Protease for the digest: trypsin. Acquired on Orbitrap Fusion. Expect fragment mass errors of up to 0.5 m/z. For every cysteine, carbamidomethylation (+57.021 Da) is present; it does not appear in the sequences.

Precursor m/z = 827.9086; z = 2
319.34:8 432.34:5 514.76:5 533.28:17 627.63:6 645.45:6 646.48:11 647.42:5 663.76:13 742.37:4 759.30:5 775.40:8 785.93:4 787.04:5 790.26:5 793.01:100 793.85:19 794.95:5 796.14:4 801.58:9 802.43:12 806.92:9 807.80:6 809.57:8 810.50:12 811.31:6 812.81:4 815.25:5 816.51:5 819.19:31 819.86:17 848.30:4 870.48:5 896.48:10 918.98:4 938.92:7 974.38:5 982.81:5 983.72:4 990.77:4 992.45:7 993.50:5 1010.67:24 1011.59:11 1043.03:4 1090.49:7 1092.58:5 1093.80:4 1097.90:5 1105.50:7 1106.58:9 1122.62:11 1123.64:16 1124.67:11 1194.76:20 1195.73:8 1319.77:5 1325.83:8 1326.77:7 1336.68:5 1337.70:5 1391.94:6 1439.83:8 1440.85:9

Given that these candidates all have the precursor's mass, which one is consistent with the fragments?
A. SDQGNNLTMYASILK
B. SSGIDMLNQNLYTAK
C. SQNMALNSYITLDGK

The answer is SQNMALNSYITLDGK, option C.

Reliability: 0.99
Peak assignments: 319.34 -> y3 +DGK; 432.34 -> y4 +L; 533.28 -> y5 +T; 646.48 -> y6 +I; 809.57 -> y7 +Y; 896.48 -> y8 +S; 1010.67 -> y9 +N; 1123.64 -> y10 +L; 1194.76 -> y11 +A; 1325.83 -> y12 +M; 663.76 -> y12^2+; 1439.83 -> y13 +N; 645.45 -> b6; 759.30 -> b7 +N; 1122.62 -> b10 +SYI; 1336.68 -> b12 +TL; 1106.58 -> y10-NH3; 742.37 -> b7-NH3; 992.45 -> b9-NH3; 1105.50 -> b10-NH3; 1319.77 -> b12-NH3; 819.19 -> prec-H2O^2+; 647.42 -> y6 13C; 1011.59 -> y9 13C; 1124.67 -> y10 13C; 1195.73 -> y11 13C; 1326.77 -> y12 13C; 1337.70 -> b12 13C; 1440.85 -> y13 13C